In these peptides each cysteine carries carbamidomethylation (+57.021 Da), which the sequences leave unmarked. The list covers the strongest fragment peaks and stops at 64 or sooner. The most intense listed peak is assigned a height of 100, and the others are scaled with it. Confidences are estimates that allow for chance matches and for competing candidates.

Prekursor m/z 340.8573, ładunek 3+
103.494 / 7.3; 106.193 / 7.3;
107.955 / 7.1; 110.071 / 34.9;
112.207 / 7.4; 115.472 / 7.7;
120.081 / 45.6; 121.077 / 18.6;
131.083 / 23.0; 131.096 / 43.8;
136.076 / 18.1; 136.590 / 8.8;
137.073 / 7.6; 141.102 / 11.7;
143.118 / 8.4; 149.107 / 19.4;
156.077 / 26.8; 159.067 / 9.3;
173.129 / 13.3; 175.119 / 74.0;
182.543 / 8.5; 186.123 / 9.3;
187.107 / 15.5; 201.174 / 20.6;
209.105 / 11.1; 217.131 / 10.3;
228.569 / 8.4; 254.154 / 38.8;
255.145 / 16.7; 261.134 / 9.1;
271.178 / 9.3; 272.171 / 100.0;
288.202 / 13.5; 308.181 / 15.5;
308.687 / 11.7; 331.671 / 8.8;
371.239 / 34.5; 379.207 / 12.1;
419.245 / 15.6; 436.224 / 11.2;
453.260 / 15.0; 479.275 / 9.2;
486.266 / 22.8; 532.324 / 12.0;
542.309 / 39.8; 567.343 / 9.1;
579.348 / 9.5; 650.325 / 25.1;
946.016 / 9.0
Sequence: GLHAGVDVPR
Confidence: 99%
Modified residues: none
Elemental formula: C44H73N15O13
Mass error: -1.1 ppm
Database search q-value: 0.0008
Species: Physcomitrium patens
Neutral mass: 1019.550 Da
Residues whose order the peaks leave open: G1-A4, G5-V6
Interpreted peaks:
272.17	y2
175.12	y1
110.07	immonium H
371.24	y3
650.33	b7
486.27	y4
255.15	y2-NH3
379.21	b4
186.12	y3^2+
136.59	y2^2+
143.12	a2

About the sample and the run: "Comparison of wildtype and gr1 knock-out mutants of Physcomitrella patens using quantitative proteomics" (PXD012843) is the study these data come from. The sample under study is from Physcomitrium patens. Sample conditions: material: protonema; treatment: high light; time: 1 h; mixed genotypes: wild type background (plastid roGFP2 sensor line) and gr1 knockout. Digestion: trypsin. The measurements used Q Exactive as the mass spectrometer and HCD for fragmentation.